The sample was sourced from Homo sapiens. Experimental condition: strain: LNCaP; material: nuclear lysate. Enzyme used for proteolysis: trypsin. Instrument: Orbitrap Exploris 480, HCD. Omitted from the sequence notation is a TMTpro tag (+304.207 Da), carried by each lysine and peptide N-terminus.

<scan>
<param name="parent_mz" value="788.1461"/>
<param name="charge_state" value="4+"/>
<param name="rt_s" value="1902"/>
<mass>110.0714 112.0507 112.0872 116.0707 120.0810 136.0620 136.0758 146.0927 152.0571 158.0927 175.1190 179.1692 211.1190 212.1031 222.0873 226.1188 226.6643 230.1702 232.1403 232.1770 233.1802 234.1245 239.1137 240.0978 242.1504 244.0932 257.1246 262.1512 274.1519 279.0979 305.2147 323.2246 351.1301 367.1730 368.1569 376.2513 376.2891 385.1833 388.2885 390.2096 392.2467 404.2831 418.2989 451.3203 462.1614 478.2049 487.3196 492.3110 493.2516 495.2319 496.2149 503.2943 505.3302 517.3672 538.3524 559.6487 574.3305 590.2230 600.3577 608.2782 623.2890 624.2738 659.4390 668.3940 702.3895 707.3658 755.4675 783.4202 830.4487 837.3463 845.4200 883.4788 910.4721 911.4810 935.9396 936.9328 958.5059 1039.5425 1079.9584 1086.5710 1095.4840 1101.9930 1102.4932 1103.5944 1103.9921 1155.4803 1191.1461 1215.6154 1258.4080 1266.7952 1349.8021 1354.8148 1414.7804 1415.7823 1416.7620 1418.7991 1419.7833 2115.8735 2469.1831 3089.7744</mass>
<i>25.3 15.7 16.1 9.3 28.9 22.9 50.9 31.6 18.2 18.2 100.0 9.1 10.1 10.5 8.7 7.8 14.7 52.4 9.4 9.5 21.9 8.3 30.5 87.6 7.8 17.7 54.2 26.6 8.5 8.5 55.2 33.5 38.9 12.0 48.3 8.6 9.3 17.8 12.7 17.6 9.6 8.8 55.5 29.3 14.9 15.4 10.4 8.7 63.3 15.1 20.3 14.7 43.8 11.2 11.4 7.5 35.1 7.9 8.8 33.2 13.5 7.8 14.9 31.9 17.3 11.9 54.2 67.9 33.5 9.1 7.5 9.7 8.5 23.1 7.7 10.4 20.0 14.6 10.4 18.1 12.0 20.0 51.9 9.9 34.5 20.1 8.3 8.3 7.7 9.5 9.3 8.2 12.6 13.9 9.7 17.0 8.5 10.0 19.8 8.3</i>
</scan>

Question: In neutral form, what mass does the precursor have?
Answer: 3148.555 Da; that is (m/z − 1.00728) times 4.

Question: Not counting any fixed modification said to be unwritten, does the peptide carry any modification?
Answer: Negative.

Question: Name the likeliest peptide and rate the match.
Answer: LSYDQQQQQQQQQQQQQQALQSR
Confidence: 0.99

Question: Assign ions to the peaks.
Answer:
112.0872 imm. R-NH3
136.0758 imm. Y
158.0927 y1-NH3
175.1190 y1
262.1512 y2
305.2147 cleaved tag
385.1833 int. QQQ
390.2096 y3
418.2989 b1
487.3196 b2-H2O
503.2943 y4
505.3302 b2
574.3305 y5
668.3940 b3
702.3895 y6
783.4202 b4
830.4487 y7
883.4788 a5
911.4810 b5
958.5059 y8
1039.5425 b6
1086.5710 y9

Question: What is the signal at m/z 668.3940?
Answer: m/z 668.3940 is identified as b3, representing the first 3 residues (LSY), charge 1+.

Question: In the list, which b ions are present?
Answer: b1, b2, b3, b4, b5 and b6.